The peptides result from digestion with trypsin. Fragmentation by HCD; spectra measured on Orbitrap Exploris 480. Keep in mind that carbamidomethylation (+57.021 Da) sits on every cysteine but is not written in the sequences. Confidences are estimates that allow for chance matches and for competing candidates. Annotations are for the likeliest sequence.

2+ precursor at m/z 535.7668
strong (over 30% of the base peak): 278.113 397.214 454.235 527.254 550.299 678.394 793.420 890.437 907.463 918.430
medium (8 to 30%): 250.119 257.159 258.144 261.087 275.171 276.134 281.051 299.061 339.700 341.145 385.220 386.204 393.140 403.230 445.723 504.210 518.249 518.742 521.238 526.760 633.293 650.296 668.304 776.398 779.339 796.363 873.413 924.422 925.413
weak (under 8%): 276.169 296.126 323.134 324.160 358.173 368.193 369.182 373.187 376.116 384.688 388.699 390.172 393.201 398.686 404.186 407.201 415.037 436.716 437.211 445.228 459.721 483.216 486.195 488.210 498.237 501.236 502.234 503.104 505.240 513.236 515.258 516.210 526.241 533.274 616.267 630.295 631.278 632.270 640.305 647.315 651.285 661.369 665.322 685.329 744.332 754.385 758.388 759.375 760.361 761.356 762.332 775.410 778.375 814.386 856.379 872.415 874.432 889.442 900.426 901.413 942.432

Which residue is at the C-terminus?
K (lysine).

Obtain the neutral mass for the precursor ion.
With 1.00728 as the proton mass, (m/z − 1.00728) × 2 = 1069.519 Da.

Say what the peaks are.
250.119  a2
257.159  y2-H2O
258.144  y2-NH3
261.087  b2-NH3
275.171  y2
276.134  internal FQ
276.169  internal KF
278.113  b2
339.700  y5++
358.173  internal NDK
376.116  b3-NH3
385.220  y3-H2O
386.204  y3-NH3
388.699  y6-NH3++
390.172  b6-NH3++
393.140  b3
397.214  y6++
398.686  b6++
403.230  y3
445.228  y7-H2O++
445.723  y7-NH3++
454.235  y7++
504.210  b4-NH3
505.240  internal NDKF
521.238  b4
526.760  precursor-H2O++
527.254  precursor-NH3++
533.274  y4-NH3
550.299  y4
640.305  a5
650.296  b5-H2O
661.369  y5-NH3
668.304  b5
678.394  y5
775.410  y6-H2O
776.398  y6-NH3
779.339  b6-NH3
793.420  y6
796.363  b6
890.437  y7-NH3
907.463  y7
924.422  b7

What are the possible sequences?
#1 YNDKFQQK 99%

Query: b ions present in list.
b2, b3, b4, b5, b6 and b7.

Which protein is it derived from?
Dihydrolipoyllysine-residue succinyltransferase component of 2-oxoglutarate dehydrogenase complex (BHS09_30195, A0AAE6G5D2), residues 212 to 219; it is shared, with other genes numbering 1.

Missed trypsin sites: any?
Cleavage did not occur after K4; the total is 1.